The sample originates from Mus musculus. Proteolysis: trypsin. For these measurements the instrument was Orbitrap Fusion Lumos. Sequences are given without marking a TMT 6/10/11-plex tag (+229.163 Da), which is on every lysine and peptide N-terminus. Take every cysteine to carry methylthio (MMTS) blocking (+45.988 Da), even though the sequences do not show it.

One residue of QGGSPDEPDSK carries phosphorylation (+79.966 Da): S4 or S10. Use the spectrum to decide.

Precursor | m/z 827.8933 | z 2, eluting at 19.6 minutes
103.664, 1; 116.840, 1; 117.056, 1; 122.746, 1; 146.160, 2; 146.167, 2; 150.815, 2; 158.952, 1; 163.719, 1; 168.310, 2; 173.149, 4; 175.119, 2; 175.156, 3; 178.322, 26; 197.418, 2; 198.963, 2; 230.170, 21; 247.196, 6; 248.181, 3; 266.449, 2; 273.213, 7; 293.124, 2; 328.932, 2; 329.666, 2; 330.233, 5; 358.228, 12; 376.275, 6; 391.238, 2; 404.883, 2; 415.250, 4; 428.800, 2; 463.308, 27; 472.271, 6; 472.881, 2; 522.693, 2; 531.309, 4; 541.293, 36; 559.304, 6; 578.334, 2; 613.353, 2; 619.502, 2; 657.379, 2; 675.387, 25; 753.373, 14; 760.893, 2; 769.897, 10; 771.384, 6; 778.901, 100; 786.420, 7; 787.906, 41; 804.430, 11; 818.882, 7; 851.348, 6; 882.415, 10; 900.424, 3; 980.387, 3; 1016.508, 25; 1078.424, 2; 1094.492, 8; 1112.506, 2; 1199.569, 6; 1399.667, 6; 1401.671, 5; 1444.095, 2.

The residue carrying it is S4: QGGS[Phospho]PDEPDSK. Ion evidence (y2 at 463.308, y4 at 675.387 and y7 at 1016.508) fits S4, not S10.

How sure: confident, 99%
Interpreted peaks: 230.170 (whole tag), 330.233 (a1), 358.228 (b1), 376.275 (y1), 415.250 (b2), 463.308 (y2), 472.271 (b3), 541.293 (b4-H3PO4), 578.334 (y3), 657.379 (y4-H2O), 675.387 (y4), 753.373 (b6-H3PO4), 778.901 (prec-H3PO4++), 786.420 (y5-H2O), 804.430 (y5), 818.882 (prec-H2O++), 851.348 (b6), 882.415 (b7-H3PO4), 980.387 (b7), 1016.508 (y7), 1094.492 (b9-H3PO4), 1199.569 (y10-H3PO4)